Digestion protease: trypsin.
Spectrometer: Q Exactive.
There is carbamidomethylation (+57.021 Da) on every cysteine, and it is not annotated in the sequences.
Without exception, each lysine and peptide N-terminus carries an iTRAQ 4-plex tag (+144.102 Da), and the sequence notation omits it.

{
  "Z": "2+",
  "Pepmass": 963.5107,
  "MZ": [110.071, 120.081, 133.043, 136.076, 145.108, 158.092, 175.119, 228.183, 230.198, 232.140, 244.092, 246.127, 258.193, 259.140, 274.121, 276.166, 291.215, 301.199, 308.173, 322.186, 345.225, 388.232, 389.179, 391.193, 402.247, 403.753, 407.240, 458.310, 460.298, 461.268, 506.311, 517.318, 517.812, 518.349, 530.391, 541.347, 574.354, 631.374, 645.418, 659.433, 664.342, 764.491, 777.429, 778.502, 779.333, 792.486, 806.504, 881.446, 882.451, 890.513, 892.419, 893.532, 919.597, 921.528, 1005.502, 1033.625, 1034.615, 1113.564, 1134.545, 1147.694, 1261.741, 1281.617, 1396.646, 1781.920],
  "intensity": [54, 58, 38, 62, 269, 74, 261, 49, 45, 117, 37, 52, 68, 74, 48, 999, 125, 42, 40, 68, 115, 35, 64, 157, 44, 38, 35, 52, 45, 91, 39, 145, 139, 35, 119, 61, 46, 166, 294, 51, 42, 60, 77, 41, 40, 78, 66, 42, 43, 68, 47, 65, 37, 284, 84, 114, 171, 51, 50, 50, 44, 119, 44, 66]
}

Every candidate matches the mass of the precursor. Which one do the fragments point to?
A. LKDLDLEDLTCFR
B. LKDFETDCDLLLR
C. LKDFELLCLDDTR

LKDFELLCLDDTR, labeled C. Count the b and y ions that match: 7 for A, 10 for B and 18 for C.

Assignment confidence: very high
Annotated peaks:
| m/z | ion |
|---|---|
| 276.166 | y2 |
| 645.418 | b3 |
| 921.528 | b5 |
| 145.108 | whole tag |
| 175.119 | y1 |
| 1034.615 | b6 |
| 391.193 | y3 |
| 517.812 | b6^2+ |
| 530.391 | b2 |
| 1281.617 | y10 |
| 1005.502 | y8 |
| 792.486 | b4 |
| 259.140 | y2-NH3 |
| 158.092 | y1-NH3 |
| 258.193 | b1 |
| 893.532 | a5 |
| 764.491 | a4 |
| 120.081 | Imm-F |
| 246.127 | LC-CO internal |
| 1134.545 | y9 |
| 1147.694 | b7 |
| 274.121 | LC internal |
| 892.419 | y7 |
| 574.354 | b7^2+ |
| 230.198 | a1 |
| 1396.646 | y11 |
| 664.342 | KDFE internal |
| 779.333 | y6 |
| 133.043 | Imm-C(cam) |
| 388.232 | KD internal |